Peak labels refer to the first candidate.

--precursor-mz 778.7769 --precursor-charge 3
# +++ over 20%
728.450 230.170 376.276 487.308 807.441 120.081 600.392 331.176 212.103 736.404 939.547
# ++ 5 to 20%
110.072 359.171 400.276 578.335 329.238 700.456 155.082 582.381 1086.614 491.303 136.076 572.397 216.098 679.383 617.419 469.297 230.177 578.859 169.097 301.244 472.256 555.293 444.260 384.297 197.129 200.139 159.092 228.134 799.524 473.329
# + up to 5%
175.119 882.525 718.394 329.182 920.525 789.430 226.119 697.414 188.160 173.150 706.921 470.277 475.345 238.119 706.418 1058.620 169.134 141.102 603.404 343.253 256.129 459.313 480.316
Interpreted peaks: 120.081 immonium F | 155.082 PG internal | 200.139 NI-28 internal | 212.103 PGG internal | 216.098 TN internal | 226.119 QP internal | 228.134 NI internal | 230.170 tag ion | 301.244 a1 | 329.182 SIQ internal | 329.238 b1 | 359.171 PGGF internal | 376.276 y1 | 400.276 b2 | 459.313 a3 | 469.297 b3-18 | 472.256 PGGFL internal | 487.308 b3 | 491.303 y2 | 572.397 a4 | 578.335 y3 | 582.381 b4-18 | 600.392 b4 | 679.383 y4 | 700.456 a5 | 718.394 y5-18 | 728.450 b5 | 736.404 y5 | 789.430 y6-18 | 807.441 y6 | 882.525 b7 | 920.525 y7 | 939.547 b8 | 1058.620 a9 | 1086.614 b9
Rank 1: [TMT6plex]-VASIQPGGFLTNIAGTSDK[TMT6plex]
Conf.: near certain, 99%
Modifications: a TMT 6/10/11-plex tag on the N-terminus and a TMT 6/10/11-plex tag on K19
Calculated mass: 2333.2997 Da
Mass error: +3.9 ppm
Backbone bonds with an ion: 15 of 18
Protein match: 17-beta-hydroxysteroid dehydrogenase type 2 (HSD17B2, P37059)
Position in protein: 257-275
Taxon: Homo sapiens
Residues whose order the peaks leave open: P6-G7, L10-N12

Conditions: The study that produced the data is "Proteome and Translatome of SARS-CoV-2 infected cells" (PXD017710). Organism: Homo sapiens. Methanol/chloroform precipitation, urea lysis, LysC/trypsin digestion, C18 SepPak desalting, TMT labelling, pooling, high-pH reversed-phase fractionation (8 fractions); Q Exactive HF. Sample conditions: run type: fraction series; material: cells; fraction: 7. The digesting enzyme was trypsin. Spectra from Q Exactive HF, fragmentation method HCD.